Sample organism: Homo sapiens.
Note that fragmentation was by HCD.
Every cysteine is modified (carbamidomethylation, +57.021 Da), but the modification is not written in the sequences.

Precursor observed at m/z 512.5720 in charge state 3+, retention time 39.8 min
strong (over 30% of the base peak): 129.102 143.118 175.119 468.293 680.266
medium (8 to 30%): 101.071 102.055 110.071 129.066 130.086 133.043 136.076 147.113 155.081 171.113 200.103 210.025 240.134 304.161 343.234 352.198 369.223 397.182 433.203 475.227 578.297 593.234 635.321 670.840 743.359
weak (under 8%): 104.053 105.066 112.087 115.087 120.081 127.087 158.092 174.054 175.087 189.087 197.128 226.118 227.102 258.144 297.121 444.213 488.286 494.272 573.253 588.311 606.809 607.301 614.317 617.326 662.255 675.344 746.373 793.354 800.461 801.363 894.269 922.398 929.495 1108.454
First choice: AVEKGEELSCEER - firm, 99%
Mods: only the fixed ones
Molecular formula: C61H102N18O26S
Bond coverage: 9 of 12
Source protein: 14-3-3 protein sigma (SFN, P31947)
Position in protein: 29-41
Precursor neutral mass: 1534.694 Da
Peaks accounted for: y1 at 175.12, y2 at 304.16, y3 at 433.20, y4 at 593.23, y4(2+) at 297.12, y5 at 680.27, y6 at 793.35, y6(2+) at 397.18, y7 at 922.40, y9 at 1108.45, b2 at 171.11, b6 at 614.32, b7 at 743.36, y1-NH3 at 158.09, y5-H2O at 662.26, a2 at 143.12, imm E at 102.06, imm R-NH3 at 112.09, imm C(cam) at 133.04